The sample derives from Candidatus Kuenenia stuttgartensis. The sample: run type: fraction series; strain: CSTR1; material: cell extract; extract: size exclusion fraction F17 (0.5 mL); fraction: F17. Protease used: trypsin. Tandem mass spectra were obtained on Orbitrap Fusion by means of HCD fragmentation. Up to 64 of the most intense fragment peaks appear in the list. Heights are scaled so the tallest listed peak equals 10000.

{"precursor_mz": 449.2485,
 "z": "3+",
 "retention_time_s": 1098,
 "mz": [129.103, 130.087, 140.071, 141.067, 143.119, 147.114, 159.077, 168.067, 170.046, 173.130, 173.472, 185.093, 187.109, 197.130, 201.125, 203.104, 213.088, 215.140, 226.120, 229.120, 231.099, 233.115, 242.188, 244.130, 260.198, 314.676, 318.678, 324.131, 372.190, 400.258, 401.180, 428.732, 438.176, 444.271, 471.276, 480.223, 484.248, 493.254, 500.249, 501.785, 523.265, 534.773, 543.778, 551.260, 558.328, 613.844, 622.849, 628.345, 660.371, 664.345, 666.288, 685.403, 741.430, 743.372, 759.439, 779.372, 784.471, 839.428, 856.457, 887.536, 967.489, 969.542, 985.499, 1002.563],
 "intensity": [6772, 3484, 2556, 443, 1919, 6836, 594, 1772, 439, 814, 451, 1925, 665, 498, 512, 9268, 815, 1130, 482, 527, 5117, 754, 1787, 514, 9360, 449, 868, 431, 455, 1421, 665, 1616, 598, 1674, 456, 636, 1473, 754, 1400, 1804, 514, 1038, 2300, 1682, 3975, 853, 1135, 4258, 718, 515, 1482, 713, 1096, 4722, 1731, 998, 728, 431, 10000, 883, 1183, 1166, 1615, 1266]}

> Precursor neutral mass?
1344.724 Da = 3 × (m/z − 1.00728).

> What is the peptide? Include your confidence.
TELDKVREDIK
P(correct): 99%

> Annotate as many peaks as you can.
129.10: y1-H2O+
130.09: y1-NH3+
147.11: y1+
201.13: internal-LD-CO
203.10: a2+
213.09: b2-H2O+
229.12: internal-LD
231.10: b2+
242.19: y2-H2O+
244.13: internal-DK
260.20: y2+
401.18: internal-RED
444.27: y7++
500.25: internal-VRED
501.79: y8++
534.77: b9-H2O++
543.78: b9++
558.33: y9++
613.84: y10-H2O++
622.85: y10++
660.37: y5+
741.43: y6-H2O+
759.44: y6+
887.54: y7+
1002.56: y8+

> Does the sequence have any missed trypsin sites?
The chain stayed uncut after K5 and R7, which makes 2.

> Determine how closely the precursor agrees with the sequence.
The m/z should be 449.2489 in theory, so the error is -0.9 ppm.

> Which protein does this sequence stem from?
peptidylprolyl isomerase (surA, Q1PW67, Kuenenia stuttgartiensis), residues 119 to 129.